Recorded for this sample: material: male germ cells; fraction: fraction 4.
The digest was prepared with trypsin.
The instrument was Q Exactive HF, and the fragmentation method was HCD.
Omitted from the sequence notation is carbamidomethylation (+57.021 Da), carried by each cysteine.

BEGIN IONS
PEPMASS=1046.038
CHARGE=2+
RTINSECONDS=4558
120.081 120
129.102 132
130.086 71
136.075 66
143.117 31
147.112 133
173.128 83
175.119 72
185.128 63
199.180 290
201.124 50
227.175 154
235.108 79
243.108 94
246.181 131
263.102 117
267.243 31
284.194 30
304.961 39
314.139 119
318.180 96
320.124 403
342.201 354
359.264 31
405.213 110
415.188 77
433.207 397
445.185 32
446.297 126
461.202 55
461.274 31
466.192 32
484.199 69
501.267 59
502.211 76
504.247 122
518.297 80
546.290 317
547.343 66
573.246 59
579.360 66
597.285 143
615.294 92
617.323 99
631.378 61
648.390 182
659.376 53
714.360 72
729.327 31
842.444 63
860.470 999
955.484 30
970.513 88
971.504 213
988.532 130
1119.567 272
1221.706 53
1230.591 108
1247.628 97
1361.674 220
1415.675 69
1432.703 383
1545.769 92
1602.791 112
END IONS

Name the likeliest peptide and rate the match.
1. LIDFGIANQMQPDTTSIVK [99%]

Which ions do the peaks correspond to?
147.112,y(1)
246.181,y(2)
359.264,y(3)
446.297,y(4)
547.343,y(5)
648.390,y(6)
860.470,y(8)
988.532,y(9)
1119.567,y(10)
1247.628,y(11)
1361.674,y(12)
1432.703,y(13)
227.175,b(2)
342.201,b(3)
546.290,b(5)
659.376,b(6)
129.102,y(1)-H2O
130.086,y(1)-NH3
970.513,y(9)-H2O
971.504,y(9)-NH3
1230.591,y(11)-NH3
1415.675,y(13)-NH3
955.484,b(9)-NH3
199.180,a(2)
518.297,a(5)
631.378,a(6)
173.128,int(SI-CO)
185.128,int(IA)
201.124,int(SI)
235.108,int(DF-CO)
243.108,int(NQ)
263.102,int(DF)
318.180,int(FGI)
320.124,int(DFG)
433.207,int(IDFG)
445.185,int(ANQM)
502.211,int(PDTTS)
615.294,int(PDTTSI)
120.081,immonium F